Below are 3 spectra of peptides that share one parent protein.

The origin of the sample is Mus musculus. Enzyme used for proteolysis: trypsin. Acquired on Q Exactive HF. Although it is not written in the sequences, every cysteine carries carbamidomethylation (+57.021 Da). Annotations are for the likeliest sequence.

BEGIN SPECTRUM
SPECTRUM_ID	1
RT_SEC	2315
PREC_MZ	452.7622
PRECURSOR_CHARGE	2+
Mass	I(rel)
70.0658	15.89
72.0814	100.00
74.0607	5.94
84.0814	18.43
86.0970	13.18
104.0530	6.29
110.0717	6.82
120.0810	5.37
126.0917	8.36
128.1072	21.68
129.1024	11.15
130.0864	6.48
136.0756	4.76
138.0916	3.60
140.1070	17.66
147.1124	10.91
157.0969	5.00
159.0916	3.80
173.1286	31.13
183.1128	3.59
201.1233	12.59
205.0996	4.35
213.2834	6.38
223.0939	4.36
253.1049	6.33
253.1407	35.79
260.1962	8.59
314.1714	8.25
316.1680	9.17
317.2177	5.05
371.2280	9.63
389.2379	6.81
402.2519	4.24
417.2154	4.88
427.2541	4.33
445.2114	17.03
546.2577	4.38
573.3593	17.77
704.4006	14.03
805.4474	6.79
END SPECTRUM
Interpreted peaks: 147.1124 y1 | 260.1962 y2 | 389.2379 y3 | 573.3593 y4 | 704.4006 y5 | 805.4474 y6 | 201.1233 b2 | 129.1024 y1-H2O | 130.0864 y1-NH3 | 371.2280 y3-H2O | 183.1128 b2-H2O | 173.1286 a2 | 314.1714 internal K[Propionyl]E | 316.1680 internal MK[Propionyl] | 417.2154 internal TMK[Propionyl] | 427.2541 internal K[Propionyl]EL | 445.2114 internal MK[Propionyl]E | 546.2577 internal TMK[Propionyl]E | 72.0814 imm(V) | 74.0607 imm(T) | 84.0814 imm(K-NH3) | 86.0970 imm(L/I) | 104.0530 imm(M)
What it could be:
#1 VTMK[Propionyl]ELK	high, 90%

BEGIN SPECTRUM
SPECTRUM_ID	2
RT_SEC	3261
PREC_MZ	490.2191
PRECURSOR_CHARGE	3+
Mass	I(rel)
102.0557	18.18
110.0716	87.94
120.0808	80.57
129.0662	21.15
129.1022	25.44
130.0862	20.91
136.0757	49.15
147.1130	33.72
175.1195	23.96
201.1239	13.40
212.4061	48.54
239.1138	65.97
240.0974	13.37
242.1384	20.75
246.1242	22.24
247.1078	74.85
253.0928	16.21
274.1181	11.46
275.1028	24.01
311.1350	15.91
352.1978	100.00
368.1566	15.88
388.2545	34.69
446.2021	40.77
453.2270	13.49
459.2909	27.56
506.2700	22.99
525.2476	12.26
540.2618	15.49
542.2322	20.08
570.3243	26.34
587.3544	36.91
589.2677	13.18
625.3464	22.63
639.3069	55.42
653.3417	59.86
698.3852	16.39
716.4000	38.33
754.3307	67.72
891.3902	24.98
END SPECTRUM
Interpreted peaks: 175.1195 y1 | 453.2270 y3 | 639.3069 y4 | 754.3307 y5 | 891.3902 y6 | 446.2021 y6 2+ | 589.2677 y10 2+ | 274.1181 b2-H2O | 275.1028 b2-NH3 | 110.0716 imm(H) | 120.0808 imm(F) | 136.0757 imm(Y)
What it could be:
#1 QYGASAHDWMFR	very high, 99%

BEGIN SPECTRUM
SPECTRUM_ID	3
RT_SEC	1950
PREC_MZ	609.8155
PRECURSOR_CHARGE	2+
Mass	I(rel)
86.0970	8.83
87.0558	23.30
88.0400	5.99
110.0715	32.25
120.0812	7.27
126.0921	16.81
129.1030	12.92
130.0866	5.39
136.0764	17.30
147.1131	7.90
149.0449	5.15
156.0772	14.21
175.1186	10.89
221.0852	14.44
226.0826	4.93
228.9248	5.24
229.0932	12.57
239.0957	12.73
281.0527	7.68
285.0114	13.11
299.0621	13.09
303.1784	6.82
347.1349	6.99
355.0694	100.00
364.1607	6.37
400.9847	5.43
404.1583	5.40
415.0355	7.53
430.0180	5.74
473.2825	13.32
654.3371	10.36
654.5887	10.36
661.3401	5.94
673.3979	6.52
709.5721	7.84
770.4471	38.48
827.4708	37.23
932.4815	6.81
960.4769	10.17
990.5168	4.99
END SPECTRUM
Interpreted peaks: 175.1186 y1 | 303.1784 y2 | 473.2825 y4 | 673.3979 y6 | 770.4471 y7 | 827.4708 y8 | 229.0932 b3 | 87.0558 a2 | 136.0764 imm(Y)
What it could be:
#1 GGNYGPTVAVQR	very high, 99%

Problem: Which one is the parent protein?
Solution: Branched-chain-amino-acid aminotransferase, mitochondrial (Bcat2, O35855).

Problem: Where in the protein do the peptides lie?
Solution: GGNYGPTVAVQR (232-243), VTMKELK (319-325), QYGASAHDWMFR (381-392).

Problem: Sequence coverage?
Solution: Together they cover 31 out of 393 residues (8%).